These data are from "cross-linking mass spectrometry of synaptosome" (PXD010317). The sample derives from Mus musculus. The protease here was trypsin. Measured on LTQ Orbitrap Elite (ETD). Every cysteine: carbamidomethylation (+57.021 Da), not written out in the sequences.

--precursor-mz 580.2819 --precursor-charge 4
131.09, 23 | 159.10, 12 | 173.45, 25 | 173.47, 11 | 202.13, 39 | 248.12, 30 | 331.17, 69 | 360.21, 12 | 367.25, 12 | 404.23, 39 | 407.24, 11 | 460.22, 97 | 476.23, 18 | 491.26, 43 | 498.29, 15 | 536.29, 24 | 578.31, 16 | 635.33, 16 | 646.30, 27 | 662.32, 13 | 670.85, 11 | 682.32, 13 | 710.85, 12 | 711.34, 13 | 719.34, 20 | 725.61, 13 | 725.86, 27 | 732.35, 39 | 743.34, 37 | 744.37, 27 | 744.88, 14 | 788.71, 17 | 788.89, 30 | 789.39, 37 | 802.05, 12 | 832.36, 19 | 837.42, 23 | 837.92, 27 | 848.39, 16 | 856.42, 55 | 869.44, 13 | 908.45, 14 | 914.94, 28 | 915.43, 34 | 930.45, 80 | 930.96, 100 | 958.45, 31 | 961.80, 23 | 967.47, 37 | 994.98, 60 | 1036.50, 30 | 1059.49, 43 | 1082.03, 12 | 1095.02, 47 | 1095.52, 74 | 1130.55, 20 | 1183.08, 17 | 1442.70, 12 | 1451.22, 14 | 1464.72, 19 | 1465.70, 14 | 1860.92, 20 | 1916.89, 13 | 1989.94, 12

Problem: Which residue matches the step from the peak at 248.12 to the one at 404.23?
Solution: The step is 156.11; arginine (R) has residue mass 156.10 and matches it.

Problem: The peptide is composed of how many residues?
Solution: It has 20 residues.

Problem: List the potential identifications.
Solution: {"ETRSDHLTVVNAFEGWEEAK": "99%"}

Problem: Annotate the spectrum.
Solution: 476.23: y4+ | 719.34: y6+ | 131.09: z1+ | 202.13: z2+ | 331.17: z3+ | 460.22: z4+ | 646.30: z5+ | 832.36: z7+ | 732.35: z13++ | 788.89: z14++ | 914.94: z16++ | 958.45: z17++ | 1036.50: z18++ | 248.12: c2+ | 404.23: c3+ | 491.26: c4+ | 743.34: c6+ | 856.42: c7+ | 578.31: c10++ | 635.33: c11++ | 670.85: c12++ | 837.42: c15++ | 930.45: c16++ | 994.98: c17++ | 1059.49: c18++ | 1095.02: c19++ | 789.39: z14++ iso1 | 837.92: c15++ iso1 | 915.43: z16++ iso1 | 930.96: c16++ iso1 | 1095.52: c19++ iso1

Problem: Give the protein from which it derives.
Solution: ATP-dependent DNA/RNA helicase DHX36 (Dhx36, Q8VHK9), residues 744 to 763.

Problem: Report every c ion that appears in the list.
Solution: c2, c3, c4, c6, c7, c10, c11, c12, c15, c16, c17, c18 and c19.

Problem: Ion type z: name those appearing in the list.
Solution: z1, z2, z3, z4, z5, z7, z13, z14, z16, z17 and z18.

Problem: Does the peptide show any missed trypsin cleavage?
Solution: Missed sites: 1, after R3.